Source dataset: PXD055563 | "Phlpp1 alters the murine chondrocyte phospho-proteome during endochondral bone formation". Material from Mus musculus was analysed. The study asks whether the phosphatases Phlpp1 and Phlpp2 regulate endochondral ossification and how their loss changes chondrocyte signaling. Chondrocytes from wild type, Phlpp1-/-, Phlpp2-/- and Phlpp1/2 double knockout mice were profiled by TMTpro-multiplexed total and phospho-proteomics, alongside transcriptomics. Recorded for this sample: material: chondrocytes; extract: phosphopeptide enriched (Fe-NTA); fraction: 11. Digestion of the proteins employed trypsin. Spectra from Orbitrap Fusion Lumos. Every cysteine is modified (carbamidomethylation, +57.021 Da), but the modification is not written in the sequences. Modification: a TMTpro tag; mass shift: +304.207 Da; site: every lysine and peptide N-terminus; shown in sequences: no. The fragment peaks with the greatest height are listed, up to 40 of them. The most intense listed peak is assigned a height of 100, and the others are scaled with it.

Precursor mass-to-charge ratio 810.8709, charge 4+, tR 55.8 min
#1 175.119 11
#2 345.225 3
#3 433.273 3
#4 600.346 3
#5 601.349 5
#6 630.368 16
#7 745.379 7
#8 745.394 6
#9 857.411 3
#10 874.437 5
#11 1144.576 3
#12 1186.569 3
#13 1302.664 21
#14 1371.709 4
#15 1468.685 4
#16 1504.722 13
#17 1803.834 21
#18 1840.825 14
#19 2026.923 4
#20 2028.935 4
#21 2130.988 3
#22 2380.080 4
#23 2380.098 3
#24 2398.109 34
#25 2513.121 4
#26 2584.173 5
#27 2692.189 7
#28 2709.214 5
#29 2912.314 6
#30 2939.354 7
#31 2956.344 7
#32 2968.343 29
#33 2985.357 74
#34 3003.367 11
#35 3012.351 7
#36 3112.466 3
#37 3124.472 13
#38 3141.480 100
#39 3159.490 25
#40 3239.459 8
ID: QGS(ph)ADSYTSRPSDSDVSLEEDREAVR (prob. 65%); else QGSADS(ph)YTSRPSDSDVSLEEDREAVR (prob. 25%)
Protein's organism: Mus musculus
Precursor neutral mass: 3239.454 Da
Ion assignments for the leading candidate:
ion	m/z
y1	175.119
y3	345.225
b1	433.273
y5	630.368
b5-H3PO4	745.379
y6	745.394
y7-NH3	857.411
y7	874.437
y10-NH3	1186.569
y11	1302.664
y13	1504.722
y16	1803.834
b15-H3PO4	1840.825
b17-H3PO4	2026.923
y19-NH3	2130.988
y21-H2O	2380.098
y21	2398.109
y22	2513.121
y23	2584.173